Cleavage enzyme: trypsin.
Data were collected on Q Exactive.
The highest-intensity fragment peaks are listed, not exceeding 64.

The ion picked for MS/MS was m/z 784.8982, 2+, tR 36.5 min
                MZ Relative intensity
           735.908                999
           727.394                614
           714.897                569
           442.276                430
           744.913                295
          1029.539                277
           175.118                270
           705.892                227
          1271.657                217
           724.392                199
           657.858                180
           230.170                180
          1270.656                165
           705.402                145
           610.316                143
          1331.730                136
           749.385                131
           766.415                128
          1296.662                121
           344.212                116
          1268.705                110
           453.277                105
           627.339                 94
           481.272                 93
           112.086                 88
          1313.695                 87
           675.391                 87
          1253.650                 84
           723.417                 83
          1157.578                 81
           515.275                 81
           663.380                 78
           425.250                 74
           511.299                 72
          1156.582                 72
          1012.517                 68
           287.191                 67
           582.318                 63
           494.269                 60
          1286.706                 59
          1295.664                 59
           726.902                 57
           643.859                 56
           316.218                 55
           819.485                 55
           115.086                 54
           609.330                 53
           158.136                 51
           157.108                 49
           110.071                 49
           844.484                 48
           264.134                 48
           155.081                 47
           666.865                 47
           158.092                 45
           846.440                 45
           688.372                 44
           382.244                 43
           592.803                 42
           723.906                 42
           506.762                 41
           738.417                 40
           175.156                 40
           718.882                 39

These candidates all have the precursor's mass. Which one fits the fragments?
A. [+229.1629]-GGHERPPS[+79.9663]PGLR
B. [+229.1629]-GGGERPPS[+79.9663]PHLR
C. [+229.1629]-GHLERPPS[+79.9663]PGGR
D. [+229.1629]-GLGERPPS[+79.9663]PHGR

[+229.1629]-GGHERPPS[+79.9663]PGLR, candidate A. Matched b and y ions: 7 for A, 3 for B, 2 for C and 2 for D.

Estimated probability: 0.99
Matched peaks:
110.07 → imm(H)
112.09 → imm(R-NH3)
155.08 → internal-PG
157.11 → y1-H2O
158.09 → y1-NH3
175.12 → y1
230.17 → cleaved tag
287.19 → b1
316.22 → a2
344.21 → b2
425.25 → y4-NH3
442.28 → y4
453.28 → a3
481.27 → b3
511.30 → y5-H3PO4
515.28 → b8-H3PO4²⁺
582.32 → a4
610.32 → b4
705.40 → y7-H3PO4
735.91 → p-H3PO4²⁺
738.42 → a5
749.39 → b5-NH3
766.42 → b5
846.44 → b6-NH3
1029.54 → b8-H3PO4